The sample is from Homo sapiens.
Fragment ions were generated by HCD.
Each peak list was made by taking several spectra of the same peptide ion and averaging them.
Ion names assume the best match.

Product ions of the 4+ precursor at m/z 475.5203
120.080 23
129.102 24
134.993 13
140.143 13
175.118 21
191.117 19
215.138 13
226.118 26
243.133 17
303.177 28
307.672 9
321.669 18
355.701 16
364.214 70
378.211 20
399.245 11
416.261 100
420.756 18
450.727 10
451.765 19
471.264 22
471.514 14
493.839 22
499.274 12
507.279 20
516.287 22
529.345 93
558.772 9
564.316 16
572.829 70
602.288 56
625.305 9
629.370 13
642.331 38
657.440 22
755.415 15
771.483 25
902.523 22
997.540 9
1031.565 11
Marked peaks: {"y1+": 175.118, "y2+": 303.177, "y3+": 416.261, "y4+": 529.345, "y5+": 657.440, "y6+": 771.483, "y7+": 902.523, "y7++": 451.765, "y8+": 1031.565, "y8++": 516.287, "y9++": 572.829, "y10++": 629.370, "b3+": 399.245, "b5+": 642.331, "b5++": 321.669, "b6+": 755.415, "b6++": 378.211, "b8+": 997.540, "b8++": 499.274, "y8-H2O++": 507.279, "y9-NH3++": 564.316, "b5-NH3+": 625.305, "p-NH3++++": 471.264, "EI-CO internal": 215.138, "EI internal": 243.133, "p-NH3++++ 13C": 471.514}
Ranked matches:
- NRKNEILEMNKLIQR: secure
Calculated mass: 1898.0520 Da | Explained intensity: 67% | Backbone bonds with an ion: 11 of 14 | Stretches of unproven order: N1-K3, N4-E5